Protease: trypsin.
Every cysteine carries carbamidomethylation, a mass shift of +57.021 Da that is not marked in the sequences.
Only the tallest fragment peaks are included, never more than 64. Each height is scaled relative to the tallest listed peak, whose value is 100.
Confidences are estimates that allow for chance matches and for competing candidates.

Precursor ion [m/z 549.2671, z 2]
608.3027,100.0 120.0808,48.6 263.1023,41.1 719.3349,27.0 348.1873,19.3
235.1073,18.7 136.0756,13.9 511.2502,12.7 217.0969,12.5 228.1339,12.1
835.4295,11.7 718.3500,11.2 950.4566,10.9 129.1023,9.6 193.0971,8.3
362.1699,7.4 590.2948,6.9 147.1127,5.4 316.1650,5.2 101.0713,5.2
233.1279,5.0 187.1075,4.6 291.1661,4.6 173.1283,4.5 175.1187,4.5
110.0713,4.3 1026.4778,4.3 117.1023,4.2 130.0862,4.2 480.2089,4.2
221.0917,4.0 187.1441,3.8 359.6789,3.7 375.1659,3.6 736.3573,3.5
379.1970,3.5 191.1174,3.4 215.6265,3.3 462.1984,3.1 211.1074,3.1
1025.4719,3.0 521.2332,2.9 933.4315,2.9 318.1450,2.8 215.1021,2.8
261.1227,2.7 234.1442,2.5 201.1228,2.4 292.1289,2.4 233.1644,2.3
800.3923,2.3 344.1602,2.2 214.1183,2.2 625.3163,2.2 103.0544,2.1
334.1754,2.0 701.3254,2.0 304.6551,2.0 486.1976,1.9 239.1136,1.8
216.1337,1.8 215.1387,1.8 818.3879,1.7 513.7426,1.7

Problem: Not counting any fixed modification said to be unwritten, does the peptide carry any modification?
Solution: No.

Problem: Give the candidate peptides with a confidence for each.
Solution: FDVQPYGGSK, probability 0.99

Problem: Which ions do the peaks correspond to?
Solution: {"y1+": 147.1127, "y2+": 234.1442, "y3+": 291.1661, "y4+": 348.1873, "y5+": 511.2502, "y6+": 608.3027, "y6++": 304.6551, "y7+": 736.3573, "y8+": 835.4295, "y9+": 950.4566, "b2+": 263.1023, "b3+": 362.1699, "y1-H2O+": 129.1023, "y1-NH3+": 130.0862, "y2-H2O+": 216.1337, "y6-H2O+": 590.2948, "y7-H2O+": 718.3500, "y7-NH3+": 719.3349, "y7-H2O++": 359.6789, "y9-NH3+": 933.4315, "b3-H2O+": 344.1602, "a2+": 235.1073, "a3+": 334.1754, "internal-DV-CO": 187.1075, "internal-YG-CO": 193.0971, "internal-DV": 215.1021, "internal-YG": 221.0917, "internal-VQ": 228.1339, "internal-PY-CO": 233.1279, "internal-PY": 261.1227, "internal-PYG": 318.1450, "internal-PYGG": 375.1659, "internal-PYGGS": 462.1984, "immonium Q": 101.0713, "immonium F": 120.0808, "immonium Y": 136.0756}

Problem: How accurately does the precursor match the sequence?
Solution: Compared with the calculated m/z (549.2667), the error amounts to +0.7 ppm.

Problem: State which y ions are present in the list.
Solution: y1, y2, y3, y4, y5, y6, y7, y8 and y9.

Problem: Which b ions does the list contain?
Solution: b2 and b3.

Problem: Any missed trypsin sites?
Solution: No missed sites.